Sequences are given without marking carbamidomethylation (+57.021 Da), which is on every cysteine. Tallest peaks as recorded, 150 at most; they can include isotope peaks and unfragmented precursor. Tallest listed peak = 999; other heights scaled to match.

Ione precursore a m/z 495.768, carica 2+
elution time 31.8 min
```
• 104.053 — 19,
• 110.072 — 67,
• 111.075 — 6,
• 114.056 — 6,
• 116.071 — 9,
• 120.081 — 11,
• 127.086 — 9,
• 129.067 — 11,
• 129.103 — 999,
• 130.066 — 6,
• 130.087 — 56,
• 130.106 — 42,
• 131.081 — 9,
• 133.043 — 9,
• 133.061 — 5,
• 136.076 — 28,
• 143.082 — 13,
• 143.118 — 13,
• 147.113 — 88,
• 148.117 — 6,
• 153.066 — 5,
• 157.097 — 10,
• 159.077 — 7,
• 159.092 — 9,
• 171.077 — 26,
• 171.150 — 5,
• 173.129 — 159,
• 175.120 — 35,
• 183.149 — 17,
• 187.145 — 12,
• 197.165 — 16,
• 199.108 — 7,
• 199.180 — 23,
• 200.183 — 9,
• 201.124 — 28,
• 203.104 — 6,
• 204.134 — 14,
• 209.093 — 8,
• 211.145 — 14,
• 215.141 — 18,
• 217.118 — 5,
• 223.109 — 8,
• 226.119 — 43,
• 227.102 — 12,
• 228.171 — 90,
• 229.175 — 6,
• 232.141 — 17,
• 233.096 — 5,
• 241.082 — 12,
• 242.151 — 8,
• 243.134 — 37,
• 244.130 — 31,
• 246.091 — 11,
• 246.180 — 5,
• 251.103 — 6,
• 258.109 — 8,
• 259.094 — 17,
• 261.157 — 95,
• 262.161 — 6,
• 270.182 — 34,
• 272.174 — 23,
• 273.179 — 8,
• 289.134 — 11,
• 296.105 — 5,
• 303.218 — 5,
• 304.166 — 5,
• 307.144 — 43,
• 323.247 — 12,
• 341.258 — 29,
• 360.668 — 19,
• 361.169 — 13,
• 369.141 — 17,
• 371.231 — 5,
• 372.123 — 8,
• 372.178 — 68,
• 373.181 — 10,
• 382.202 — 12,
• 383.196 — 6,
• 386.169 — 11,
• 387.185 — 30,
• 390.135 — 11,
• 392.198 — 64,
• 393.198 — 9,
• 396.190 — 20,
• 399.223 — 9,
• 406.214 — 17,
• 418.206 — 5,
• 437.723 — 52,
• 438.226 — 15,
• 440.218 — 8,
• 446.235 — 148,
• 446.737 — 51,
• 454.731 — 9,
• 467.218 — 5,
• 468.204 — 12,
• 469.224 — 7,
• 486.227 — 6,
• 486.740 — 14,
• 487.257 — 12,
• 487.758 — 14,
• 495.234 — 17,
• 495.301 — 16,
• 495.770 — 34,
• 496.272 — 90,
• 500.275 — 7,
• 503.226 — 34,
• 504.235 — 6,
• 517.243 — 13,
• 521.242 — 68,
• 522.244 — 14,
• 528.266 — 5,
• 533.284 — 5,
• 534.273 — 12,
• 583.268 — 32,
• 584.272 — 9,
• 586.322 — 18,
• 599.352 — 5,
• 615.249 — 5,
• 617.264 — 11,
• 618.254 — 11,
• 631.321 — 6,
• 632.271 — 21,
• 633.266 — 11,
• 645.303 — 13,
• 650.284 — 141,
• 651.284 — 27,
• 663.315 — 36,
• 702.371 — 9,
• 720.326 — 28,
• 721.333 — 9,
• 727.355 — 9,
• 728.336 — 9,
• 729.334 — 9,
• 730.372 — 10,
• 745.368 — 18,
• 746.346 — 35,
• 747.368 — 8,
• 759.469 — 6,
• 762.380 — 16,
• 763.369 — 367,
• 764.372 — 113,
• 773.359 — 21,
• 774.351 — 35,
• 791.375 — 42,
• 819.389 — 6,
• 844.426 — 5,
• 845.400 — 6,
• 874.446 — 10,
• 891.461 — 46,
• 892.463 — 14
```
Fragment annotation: y1+ = 147.113, y2+ = 261.157, y3+ = 392.198, y4+ = 521.242, y5+ = 650.284, y6+ = 763.369, y7+ = 891.461, y7++ = 446.235, b2+ = 228.171, b3+ = 341.258, b7+ = 844.426, y1-H2O+ = 129.103, y1-NH3+ = 130.087, y2-NH3+ = 244.130, y4-H2O+ = 503.226, y5-H2O+ = 632.271, y6-NH3+ = 746.346, y7-NH3++ = 437.723, b2-NH3+ = 211.145, b3-H2O+ = 323.247, parent-NH3++ = 487.257, parent++ = 495.770, internal KIE = 371.231, internal EEM-H2O = 372.123, internal IEE = 372.178, internal EEM = 390.135, internal KIEE = 500.275, immonium M = 104.053, y1-H2O+ M+1 = 130.106, y1+ M+1 = 148.117, b2+ M+1 = 229.175, y2+ M+1 = 262.161, internal IEE M+1 = 373.181, y3+ M+1 = 393.198, y7-NH3++ M+1 = 438.226, y7++ M+1 = 446.737, parent-NH3++ M+1 = 487.758, y4+ M+1 = 522.244, y5+ M+1 = 651.284, y6+ M+1 = 764.372, y7+ M+1 = 892.463
Leading candidate: VKIEEMNK, 0.99
Formula: C42H75N11O14S
Calculated mass: 989.5216 Da
Share of listed intensity explained: 62%
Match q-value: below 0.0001
Protein's organism: Bombyx mori
Residues the ladder does not order: none
Looks chimeric with: SLQEQVCK/2 at m/z 496.25, with b2+ = 201.124, y2+ = 307.144, y3+ = 406.214, y4+ = 534.273, y5+ = 663.315, y6+ = 791.375

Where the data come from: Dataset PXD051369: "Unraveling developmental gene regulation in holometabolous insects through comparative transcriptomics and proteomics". This sample is of Bombyx mori origin. The sample: material: whole animal; time: pupa, day 3 post-pupation; stage: pupa. Proteolysis was carried out with trypsin. Instrument and fragmentation method: Orbitrap Exploris 480, HCD.